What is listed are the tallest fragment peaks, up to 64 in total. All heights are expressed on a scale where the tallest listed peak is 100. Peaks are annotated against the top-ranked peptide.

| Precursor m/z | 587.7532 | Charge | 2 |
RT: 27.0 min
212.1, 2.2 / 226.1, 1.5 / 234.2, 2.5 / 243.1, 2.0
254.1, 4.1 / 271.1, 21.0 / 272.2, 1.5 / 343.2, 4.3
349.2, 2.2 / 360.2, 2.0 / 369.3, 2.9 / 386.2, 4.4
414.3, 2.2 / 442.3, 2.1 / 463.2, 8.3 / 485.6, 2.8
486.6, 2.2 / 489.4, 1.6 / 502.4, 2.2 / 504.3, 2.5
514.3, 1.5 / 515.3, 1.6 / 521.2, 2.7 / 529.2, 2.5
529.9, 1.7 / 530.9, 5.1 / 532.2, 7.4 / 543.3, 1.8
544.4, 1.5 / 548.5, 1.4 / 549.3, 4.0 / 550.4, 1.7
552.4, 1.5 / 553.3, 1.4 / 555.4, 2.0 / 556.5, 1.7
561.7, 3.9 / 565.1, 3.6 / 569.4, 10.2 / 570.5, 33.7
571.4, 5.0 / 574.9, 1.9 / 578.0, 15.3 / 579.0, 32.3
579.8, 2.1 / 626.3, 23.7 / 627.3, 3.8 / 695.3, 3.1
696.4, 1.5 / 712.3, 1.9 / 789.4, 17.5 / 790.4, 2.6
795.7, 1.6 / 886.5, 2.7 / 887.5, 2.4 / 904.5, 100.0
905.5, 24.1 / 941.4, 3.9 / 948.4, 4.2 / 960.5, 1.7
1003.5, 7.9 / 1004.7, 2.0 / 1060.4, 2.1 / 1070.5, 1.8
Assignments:
234.2: y2 +SK
349.2: y3 +D
463.2: y4 +N
626.3: y5 +Y
789.4: y6 +Y
904.5: y7 +D
1003.5: y8 +V
502.4: y8^2
530.9: y9^2 +G
271.1: b3 +NGV
386.2: b4 +D
549.3: b5 +Y
712.3: b6 +Y
941.4: b8 +ND
886.5: y7-18
254.1: b3-17
369.3: b4-17
532.2: b5-17
695.3: b6-17
579.0: precursor-18^2
550.4: b5 isotope
627.3: y5 isotope
696.4: b6-17 isotope
790.4: y6 isotope
905.5: y7 isotope
1004.7: y8 isotope
Peptide call: NGVDYYNDSK
Est. probability: 99%
Modified residues: none | Calculated monoisotopic mass: 1173.4938 Da | Mass error: -1.7 ppm | Explained intensity: 68% | Bonds covered: 8 of 9 | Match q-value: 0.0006 | Species: Butyrivibrio fibrisolvens | Order taken from the database: S9-K10

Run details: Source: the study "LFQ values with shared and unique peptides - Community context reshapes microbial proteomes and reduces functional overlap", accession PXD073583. Recorded for this sample: medium: YCFA medium. Cleaved with trypsin. Precursors were fragmented using CID. Fragment tolerance: 0.5 m/z.